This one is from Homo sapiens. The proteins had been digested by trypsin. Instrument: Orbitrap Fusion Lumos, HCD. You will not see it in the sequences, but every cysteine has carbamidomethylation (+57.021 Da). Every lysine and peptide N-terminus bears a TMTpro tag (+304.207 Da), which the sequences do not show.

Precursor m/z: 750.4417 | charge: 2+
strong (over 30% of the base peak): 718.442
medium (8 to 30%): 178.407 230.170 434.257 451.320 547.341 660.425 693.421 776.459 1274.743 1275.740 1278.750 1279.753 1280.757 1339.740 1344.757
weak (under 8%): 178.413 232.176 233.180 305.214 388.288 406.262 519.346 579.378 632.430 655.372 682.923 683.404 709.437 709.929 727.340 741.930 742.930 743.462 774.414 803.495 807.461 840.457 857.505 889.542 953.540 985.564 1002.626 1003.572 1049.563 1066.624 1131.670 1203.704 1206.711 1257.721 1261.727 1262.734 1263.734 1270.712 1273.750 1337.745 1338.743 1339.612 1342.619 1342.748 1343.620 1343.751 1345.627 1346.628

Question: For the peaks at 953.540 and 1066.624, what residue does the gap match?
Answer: The separation is 113.084, consistent with leucine or isoleucine (L/I) at residue mass 113.084.

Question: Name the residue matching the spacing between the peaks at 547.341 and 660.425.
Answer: The spacing of 113.084 matches leucine or isoleucine (L/I), whose residue mass is 113.084.

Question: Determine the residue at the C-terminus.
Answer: K, that is, lysine.

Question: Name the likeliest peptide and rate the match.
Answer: ELLM(+15.99)NQK, probability 0.99

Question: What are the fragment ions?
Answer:
718.442	precursor-CH4SO^2+
434.257	b_1
660.425	b_3
547.341	b_2
776.459	y_4-CH4SO
693.421	y_3
451.320	y_1
889.542	y_5-CH4SO
305.214	intact tag
1002.626	y_6-CH4SO
579.378	y_2
632.430	a_3
985.564	b_6-CH4SO
743.462	b_4-CH4SO
519.346	a_2
840.457	y_4
857.505	b_5-CH4SO
406.262	a_1
1049.563	b_6
1066.624	y_6
807.461	b_4
953.540	y_5
741.930	precursor-NH3^2+